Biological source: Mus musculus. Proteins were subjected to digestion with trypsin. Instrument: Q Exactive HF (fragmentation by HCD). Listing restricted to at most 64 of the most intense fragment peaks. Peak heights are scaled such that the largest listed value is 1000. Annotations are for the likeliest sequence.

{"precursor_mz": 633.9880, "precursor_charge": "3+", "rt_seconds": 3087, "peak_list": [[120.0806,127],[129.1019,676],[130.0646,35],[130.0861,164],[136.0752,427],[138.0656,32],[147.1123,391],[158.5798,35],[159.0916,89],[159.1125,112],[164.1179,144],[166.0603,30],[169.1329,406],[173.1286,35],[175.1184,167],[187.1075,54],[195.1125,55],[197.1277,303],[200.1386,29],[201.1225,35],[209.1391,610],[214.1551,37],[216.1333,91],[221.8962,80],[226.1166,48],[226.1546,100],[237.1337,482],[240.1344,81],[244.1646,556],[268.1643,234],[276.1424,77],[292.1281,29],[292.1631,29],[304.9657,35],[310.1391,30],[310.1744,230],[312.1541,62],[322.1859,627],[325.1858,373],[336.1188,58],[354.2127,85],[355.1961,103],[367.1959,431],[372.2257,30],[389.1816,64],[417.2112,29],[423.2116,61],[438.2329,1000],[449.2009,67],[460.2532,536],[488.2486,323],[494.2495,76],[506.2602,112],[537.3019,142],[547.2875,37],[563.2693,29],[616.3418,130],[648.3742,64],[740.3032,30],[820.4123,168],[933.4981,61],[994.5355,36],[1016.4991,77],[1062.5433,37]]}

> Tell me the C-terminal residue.
The residue is lysine (K).

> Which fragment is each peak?
147.11 (y1 +K), 244.16 (y2 +P), 372.23 (y3 +Q), 648.37 (y5 +YL), 820.41 (y7 +GD), 933.50 (y8 +L), 1062.54 (y9 +E), 237.13 (b2 +HV), 423.21 (b3 +W), 494.25 (b4 +A), 355.20 (b6++ +SK), 129.10 (y1-H2O), 130.09 (y1-NH3), 226.15 (y2-H2O), 354.21 (y3-H2O), 563.27 (b5-H2O), 209.14 (a2), 336.12 (internal-GDY), 449.20 (internal-LGDY), 136.08 (Imm-Y), 159.09 (Imm-W)

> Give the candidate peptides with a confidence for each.
HVWASKEELGDYLQPK
Confidence: 0.99
Alternatives: nothing close

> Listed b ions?
b2, b3, b4 and b6.